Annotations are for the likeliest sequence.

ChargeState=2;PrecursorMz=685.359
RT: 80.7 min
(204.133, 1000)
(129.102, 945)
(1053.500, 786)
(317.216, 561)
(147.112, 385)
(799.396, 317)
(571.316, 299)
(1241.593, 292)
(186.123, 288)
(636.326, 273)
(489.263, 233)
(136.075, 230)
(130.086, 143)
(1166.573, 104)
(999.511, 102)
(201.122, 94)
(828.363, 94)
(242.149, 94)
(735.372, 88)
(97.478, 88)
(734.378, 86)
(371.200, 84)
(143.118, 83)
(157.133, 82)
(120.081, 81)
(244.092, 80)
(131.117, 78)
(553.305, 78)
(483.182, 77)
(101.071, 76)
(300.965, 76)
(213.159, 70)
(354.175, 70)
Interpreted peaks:
101.071 imm(Q)
120.081 imm(F)
129.102 y1-18
130.086 y1-17
136.075 imm(Y)
147.112 y1
186.123 b2
201.122 int TV
204.133 y2
317.216 y3
354.175 b4-17
371.200 b4
483.182 int YFGD
489.263 y5
553.305 b6-18
571.316 b6
636.326 y6
734.378 b7
799.396 y7
999.511 y9
1053.500 b10
1166.573 b11
1241.593 y12
Match: KGGQTVYFGDIGK
Chance of being right: 0.99
Other contenders: none in contention
Monoisotopic mass: 1368.7038 Da
Explained intensity: 89%
Cleavages seen: 9 of 12
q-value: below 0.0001
Source protein: Protein SNQ2 (SNQ2, P32568)
Location: 1069-1081

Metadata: organism=Saccharomyces cerevisiae. Recorded for this sample: material: whole cell lysate, affinity pulldown eluate; medium: YPD; time: mid-exponential phase. Peptides were generated by digestion with trypsin. Instrument used: Q Exactive.